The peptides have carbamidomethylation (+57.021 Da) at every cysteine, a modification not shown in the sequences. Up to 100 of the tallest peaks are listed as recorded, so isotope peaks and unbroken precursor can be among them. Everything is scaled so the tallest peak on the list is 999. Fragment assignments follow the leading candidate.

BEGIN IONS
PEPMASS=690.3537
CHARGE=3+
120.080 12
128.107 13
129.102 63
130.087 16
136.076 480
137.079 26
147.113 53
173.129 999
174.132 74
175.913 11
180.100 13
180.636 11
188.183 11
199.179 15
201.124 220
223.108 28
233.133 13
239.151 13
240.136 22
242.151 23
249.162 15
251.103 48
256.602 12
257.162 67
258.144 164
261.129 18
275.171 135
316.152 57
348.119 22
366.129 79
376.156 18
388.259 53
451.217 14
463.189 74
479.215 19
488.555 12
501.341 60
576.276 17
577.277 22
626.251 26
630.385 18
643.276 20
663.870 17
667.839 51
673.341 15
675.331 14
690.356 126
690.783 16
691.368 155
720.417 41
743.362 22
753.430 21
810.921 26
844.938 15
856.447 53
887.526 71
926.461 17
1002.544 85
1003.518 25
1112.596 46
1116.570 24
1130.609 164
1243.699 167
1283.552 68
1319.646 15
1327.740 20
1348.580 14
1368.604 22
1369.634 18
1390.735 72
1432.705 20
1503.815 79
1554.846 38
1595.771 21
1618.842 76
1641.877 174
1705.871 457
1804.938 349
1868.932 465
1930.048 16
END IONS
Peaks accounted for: y1 147.113 | y2 275.171 | y3 388.259 | y4 501.341 | y5 630.385 | y7 887.526 | y8 1002.544 | y9 1130.609 | y10 1243.699 | y11 1390.735 | y12 1503.815 | y13 1618.842 | y14 1705.871 | y15 1868.932 | b2 201.124 | b4 451.217 | y1-18 129.102 | y1-17 130.087 | y2-18 257.162 | y2-17 258.144 | y9-18 1112.596 | y13-64 1554.846 | y14-64 1641.877 | y14-17^2 844.938 | y15-64 1804.938 | y15-17^2 926.461 | b9-64 1003.518 | a2 173.129 | precursor^3 690.356 | internal YS-28 223.108 | internal LM[Oxidation]-28 233.133 | internal IQ 242.151 | internal YS 251.103 | internal LM[Oxidation] 261.129 | internal SDL 316.152 | internal YSD-18 348.119 | internal YSD 366.129 | internal DLM[Oxidation] 376.156 | internal SDLM[Oxidation] 463.189 | internal LYSD 479.215 | Y immonium 136.076 | Y immonium+i 137.079 | a2+i 174.132
Ranking:
- SLYSDLM[Oxidation]IQDKEELIQK - very high, 99%
Calculated monoisotopic mass: 2068.0398 Da; Bonds covered: 14 of 16; Protein: Alpha-2-macroglobulin receptor-associated protein (LOC113496681, A0A7E5VTW7); Location: 68-84; Measured neutral mass: 2068.039 Da; Residues the ladder does not order: S1-L2, K11-E12

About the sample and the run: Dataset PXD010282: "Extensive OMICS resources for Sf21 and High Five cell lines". Organisms in this study: Spodoptera frugiperda and Trichoplusia ni. Sample details: strain: High Five; material: cells; extract: tryptic peptides, high pH reversed-phase prefractionated; method: MaxQuant Andromeda peak list, HCD FTMS. Peptides were generated by digestion with trypsin. Processing: isotope clusters collapsed and converted to charge 1; other peaks left as measured.